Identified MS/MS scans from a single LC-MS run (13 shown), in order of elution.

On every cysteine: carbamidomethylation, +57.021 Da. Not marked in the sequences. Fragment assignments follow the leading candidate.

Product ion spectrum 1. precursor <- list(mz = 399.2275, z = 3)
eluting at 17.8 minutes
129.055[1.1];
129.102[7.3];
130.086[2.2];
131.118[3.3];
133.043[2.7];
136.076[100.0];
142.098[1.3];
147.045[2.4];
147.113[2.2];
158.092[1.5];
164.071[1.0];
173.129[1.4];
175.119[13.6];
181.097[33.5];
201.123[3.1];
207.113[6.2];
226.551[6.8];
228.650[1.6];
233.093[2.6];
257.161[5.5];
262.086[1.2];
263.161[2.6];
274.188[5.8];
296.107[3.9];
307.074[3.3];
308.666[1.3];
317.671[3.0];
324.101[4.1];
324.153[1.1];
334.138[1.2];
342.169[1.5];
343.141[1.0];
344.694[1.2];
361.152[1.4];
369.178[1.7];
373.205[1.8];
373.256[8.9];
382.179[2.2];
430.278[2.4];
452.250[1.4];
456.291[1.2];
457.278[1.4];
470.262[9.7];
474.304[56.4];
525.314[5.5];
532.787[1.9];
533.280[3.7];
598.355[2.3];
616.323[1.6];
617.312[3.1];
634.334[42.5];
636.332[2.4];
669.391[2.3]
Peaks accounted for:
147.113	y1 +K
373.205	y3 +PE
470.262	y4 +P
598.355	y5 +K
669.391	y6 +A
129.102	y1-H2O
130.086	y1-NH3
452.250	y4-H2O
532.787	y10-H2O 2+
533.280	y10-NH3 2+
Call: LQGDLAKPPEK (90%)
Intensity explained: 9%

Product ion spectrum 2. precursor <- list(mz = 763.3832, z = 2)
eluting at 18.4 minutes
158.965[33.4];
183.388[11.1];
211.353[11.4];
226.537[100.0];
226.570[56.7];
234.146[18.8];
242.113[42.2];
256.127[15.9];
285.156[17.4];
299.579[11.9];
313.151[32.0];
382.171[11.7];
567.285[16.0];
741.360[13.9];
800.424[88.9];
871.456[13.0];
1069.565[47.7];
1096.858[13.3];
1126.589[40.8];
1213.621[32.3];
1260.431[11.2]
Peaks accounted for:
234.146	y2 +SK
800.424	y9
871.456	y10 +A
1069.565	y12 +PT
1126.589	y13 +G
1213.621	y14 +S
242.113	b3 +SGP
313.151	b4 +A
382.171	b5-H2O
285.156	a4
256.127	internal PAS
Call: SGPASGPTAPANAAAASK (90%)
Intensity explained: 56%

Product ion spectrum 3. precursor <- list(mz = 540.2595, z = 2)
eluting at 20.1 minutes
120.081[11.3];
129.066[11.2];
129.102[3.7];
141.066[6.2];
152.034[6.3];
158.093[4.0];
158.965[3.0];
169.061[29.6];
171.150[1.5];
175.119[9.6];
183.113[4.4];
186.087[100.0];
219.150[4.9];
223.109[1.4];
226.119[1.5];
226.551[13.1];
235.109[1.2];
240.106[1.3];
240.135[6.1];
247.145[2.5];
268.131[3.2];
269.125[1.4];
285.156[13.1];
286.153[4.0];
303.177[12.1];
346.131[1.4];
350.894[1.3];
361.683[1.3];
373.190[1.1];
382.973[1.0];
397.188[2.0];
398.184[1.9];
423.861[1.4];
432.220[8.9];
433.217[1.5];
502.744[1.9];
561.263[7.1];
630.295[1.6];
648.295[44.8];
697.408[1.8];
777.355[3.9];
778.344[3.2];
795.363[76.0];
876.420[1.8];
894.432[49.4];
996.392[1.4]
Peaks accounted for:
175.119	y1 +R
303.177	y2 +Q
561.263	y4 +EE
795.363	y6 +FS
398.184	y6 2+
894.432	y7 +V
186.087	b2 +GQ
285.156	b3 +V
432.220	b4 +F
648.295	b6 +SE
286.153	y2-NH3
778.344	y6-NH3
876.420	y7-H2O
502.744	y8-H2O 2+
169.061	b2-NH3
268.131	b3-NH3
158.093	a2
219.150	internal VF-CO
235.109	internal FS
247.145	internal VF
120.081	immonium F
Call: GQVFSEEQR (99%)
Intensity explained: 83%

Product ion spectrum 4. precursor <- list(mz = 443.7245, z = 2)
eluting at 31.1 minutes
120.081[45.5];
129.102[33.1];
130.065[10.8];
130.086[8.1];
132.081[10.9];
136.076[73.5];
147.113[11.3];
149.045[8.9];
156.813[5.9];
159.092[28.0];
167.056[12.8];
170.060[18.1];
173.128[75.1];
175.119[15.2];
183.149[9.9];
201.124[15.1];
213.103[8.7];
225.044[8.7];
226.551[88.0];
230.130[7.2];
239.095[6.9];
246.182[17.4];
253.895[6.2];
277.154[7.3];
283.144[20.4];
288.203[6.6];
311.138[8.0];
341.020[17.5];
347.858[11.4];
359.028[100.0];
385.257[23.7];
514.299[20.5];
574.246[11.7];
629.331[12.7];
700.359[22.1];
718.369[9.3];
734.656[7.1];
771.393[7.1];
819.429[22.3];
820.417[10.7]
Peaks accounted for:
175.119	y1 +R
288.203	y2 +I
385.257	y3 +P
514.299	y4 +E
629.331	y5 +D
700.359	y6 +A
230.130	a2
159.092	immonium W
Call: WADEPIR (98%)
Intensity explained: 16%

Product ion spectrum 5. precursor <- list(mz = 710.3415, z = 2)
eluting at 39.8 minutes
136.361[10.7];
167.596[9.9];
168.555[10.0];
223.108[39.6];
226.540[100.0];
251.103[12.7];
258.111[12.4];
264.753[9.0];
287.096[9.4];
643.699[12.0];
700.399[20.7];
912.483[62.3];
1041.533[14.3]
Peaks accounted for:
700.399	y6
912.483	y8 +PD
1041.533	y9 +E
251.103	b2 +SY
223.108	a2
258.111	internal QE
Call: SYQEPDSPLVER (90%)
Intensity explained: 50%

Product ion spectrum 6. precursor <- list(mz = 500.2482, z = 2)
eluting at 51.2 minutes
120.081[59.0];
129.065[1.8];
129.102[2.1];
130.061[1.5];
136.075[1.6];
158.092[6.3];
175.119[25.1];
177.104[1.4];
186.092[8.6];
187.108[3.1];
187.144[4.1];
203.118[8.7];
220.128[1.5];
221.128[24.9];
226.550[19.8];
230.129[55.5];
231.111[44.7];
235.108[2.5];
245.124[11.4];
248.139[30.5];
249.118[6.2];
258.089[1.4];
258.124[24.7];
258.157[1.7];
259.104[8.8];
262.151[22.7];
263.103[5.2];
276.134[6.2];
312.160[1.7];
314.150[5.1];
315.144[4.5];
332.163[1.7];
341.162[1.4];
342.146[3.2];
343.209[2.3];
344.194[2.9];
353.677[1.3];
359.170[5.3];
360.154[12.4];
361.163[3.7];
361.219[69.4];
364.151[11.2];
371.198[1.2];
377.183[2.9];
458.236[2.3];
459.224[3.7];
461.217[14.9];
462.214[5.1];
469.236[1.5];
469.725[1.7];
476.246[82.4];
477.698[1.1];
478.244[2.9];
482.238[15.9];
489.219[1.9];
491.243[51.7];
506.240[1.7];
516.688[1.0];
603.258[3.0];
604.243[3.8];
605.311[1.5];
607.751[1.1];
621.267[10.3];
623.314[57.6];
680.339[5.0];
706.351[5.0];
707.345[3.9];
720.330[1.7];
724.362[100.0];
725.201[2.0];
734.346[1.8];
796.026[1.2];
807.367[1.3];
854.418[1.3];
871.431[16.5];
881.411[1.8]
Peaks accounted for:
175.119	y1 +R
262.151	y2 +S
361.219	y3 +V
476.246	y4 +D
623.314	y5 +F
312.160	y5 2+
724.362	y6 +T
871.431	y7 +F
276.134	b2 +QF
377.183	b3 +T
158.092	y1-NH3
245.124	y2-NH3
343.209	y3-H2O
344.194	y3-NH3
458.236	y4-H2O
459.224	y4-NH3
706.351	y6-H2O
353.677	y6-H2O 2+
258.124	b2-H2O
359.170	b3-H2O
360.154	b3-NH3
506.240	b4-H2O
621.267	b5-H2O
720.330	b6-H2O
807.367	b7-H2O
248.139	a2
491.243	precursor-H2O 2+
187.108	internal VS
235.108	internal FD-CO
263.103	internal FD
364.151	internal TFD
120.081	immonium F
Call: QFTFDVSR (99%)
Intensity explained: 69%

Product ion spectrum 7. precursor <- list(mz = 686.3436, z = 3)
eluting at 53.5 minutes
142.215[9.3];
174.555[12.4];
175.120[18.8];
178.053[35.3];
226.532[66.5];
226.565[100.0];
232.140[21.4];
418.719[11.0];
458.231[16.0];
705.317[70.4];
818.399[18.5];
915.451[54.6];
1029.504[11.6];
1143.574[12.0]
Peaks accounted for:
175.120	y1 +R
232.140	y2 +G
705.317	y7
818.399	y8 +L
1029.504	y10 +NP
915.451	b8
458.231	b8 2+
Call: EKDATQIEINPLGETADGR (90%)
Intensity explained: 46%

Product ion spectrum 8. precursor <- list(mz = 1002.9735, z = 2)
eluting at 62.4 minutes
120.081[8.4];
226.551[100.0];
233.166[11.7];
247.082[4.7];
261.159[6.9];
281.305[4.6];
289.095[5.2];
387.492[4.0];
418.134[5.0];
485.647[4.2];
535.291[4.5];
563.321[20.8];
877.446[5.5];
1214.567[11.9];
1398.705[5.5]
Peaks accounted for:
563.321	y5
877.446	y8 +NAE
1214.567	y11 +SSY
1398.705	y13 +AI
261.159	b2 +FI
233.166	a2
120.081	immonium F
Call: FIECGAISSYNAEPYGVK (90%)
Intensity explained: 35%

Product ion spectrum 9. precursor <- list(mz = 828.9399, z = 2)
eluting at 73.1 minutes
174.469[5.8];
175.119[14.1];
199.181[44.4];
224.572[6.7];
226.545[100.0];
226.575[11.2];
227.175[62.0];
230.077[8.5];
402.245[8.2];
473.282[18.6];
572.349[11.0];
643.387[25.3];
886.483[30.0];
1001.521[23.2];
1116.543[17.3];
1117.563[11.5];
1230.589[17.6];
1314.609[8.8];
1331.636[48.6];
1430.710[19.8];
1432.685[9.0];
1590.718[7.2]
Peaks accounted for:
175.119	y1 +R
402.245	y3 +NI
473.282	y4 +A
572.349	y5 +V
643.387	y6 +A
886.483	y8 +GW
1001.521	y9 +D
1116.543	y10 +D
1230.589	y11 +N
1331.636	y12 +T
1430.710	y13 +V
227.175	b2 +IL
1314.609	y12-NH3
199.181	a2
230.077	internal ND
Call: ILVTNDDGWAVANIR (99%)
Intensity explained: 70%

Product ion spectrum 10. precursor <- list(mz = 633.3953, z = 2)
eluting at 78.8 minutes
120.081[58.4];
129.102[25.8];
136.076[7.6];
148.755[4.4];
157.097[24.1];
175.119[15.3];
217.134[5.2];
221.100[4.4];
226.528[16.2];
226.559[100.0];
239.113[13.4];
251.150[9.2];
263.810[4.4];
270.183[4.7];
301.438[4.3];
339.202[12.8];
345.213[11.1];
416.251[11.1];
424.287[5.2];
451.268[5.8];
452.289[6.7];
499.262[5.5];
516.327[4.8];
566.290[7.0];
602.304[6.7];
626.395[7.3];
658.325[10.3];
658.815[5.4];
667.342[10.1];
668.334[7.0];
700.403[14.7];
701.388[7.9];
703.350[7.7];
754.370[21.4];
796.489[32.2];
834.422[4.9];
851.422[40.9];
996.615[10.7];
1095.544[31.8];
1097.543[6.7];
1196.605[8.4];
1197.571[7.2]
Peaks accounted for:
345.213	y3 +PTK
416.251	y4 +A
796.489	y8
996.615	y10 +SL
157.097	b2 +GV
270.183	b3 +L
339.202	b4-H2O
452.289	b5-H2O
129.102	a2
Call: GVLSLPALVAPTK (90%)
Intensity explained: 23%
Probably co-isolated: VGFFLHTPFPSSEIYR (3+), giving y1 175.119, y3 451.268, y5 667.342, y6 754.370, y7 851.422, y9 1095.544

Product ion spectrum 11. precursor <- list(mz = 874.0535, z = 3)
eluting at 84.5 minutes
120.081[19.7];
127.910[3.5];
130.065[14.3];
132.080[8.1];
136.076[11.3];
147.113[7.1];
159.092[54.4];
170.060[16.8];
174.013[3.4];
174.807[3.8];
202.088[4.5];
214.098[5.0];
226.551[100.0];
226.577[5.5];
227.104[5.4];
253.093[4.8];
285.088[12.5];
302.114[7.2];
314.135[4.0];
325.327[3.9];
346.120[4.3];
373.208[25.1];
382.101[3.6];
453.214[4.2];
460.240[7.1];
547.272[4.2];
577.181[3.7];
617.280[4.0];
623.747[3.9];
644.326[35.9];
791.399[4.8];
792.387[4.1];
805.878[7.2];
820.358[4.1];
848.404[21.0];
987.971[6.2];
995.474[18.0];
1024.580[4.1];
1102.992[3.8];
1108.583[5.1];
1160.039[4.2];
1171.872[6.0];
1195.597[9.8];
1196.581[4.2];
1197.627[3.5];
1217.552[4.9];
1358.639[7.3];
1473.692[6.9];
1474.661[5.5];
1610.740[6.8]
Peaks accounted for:
147.113	y1 +K
373.208	y3 +PE
460.240	y4 +S
547.272	y5 +S
644.326	y6 +P
791.399	y7 +F
848.404	y8 +G
995.474	y9 +F
1108.583	y10 +L
1195.597	y11 +S
1358.639	y12 +Y
1473.692	y13 +D
1610.740	y14 +H
805.878	y14 2+
1102.992	y19 2+
1160.039	y20 2+ +N
1217.552	y21 2+ +D
302.114	b2 +WD
227.104	internal PE
253.093	internal HD
314.135	internal SPE
346.120	internal NCA
120.081	immonium F
136.076	immonium Y
159.092	immonium W
Call: WDNCAYSIHDYSLFGFPSSPEK (99%)
Intensity explained: 55%

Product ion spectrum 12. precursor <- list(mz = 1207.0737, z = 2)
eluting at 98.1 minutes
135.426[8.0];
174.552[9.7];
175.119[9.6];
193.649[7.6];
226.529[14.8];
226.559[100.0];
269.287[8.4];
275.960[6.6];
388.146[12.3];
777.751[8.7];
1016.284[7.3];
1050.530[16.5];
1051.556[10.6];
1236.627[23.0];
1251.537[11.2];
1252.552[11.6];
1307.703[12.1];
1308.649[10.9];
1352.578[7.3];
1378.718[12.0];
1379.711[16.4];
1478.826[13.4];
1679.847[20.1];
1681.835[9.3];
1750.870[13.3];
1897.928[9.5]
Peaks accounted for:
175.119	y1 +R
1236.627	y10
1378.718	y12 +AA
1679.847	y15 +SDV
1750.870	y16 +A
1897.928	y17 +F
388.146	b4
1379.711	y12 isotope
Call: SGNEQFASDVAAWTFQETGVLR (90%)
Intensity explained: 30%

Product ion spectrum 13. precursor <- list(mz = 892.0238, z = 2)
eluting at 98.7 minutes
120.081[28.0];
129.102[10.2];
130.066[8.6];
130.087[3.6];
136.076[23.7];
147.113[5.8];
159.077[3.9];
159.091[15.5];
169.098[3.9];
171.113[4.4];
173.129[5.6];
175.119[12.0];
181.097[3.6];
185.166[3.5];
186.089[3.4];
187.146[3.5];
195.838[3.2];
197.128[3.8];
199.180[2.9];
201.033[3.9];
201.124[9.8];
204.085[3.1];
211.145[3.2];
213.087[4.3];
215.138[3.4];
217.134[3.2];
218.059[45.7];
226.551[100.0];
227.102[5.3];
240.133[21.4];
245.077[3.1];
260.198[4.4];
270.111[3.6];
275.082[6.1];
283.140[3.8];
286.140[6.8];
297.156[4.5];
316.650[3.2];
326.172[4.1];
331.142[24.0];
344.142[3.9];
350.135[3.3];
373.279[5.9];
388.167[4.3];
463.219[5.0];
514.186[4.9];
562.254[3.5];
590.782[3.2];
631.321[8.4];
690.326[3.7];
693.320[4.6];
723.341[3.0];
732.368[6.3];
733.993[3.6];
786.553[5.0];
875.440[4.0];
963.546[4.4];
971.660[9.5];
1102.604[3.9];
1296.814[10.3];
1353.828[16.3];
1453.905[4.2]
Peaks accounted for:
147.113	y1 +K
260.198	y2 +I
373.279	y3 +I
971.660	y9
1296.814	y12 +PDI
1353.828	y13 +G
218.059	b2 +GC
331.142	b3 +I
129.102	y1-H2O
130.087	y1-NH3
270.111	internal GPD
326.172	internal PDI
Call: GCIVGPDISVLSLVIIK (99%)
Intensity explained: 27%

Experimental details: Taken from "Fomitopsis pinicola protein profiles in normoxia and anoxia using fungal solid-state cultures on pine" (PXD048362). Species sampled: Fomitopsis pinicola. Enzymatic digestion was performed using trypsin. Instrument = Orbitrap Exploris 480.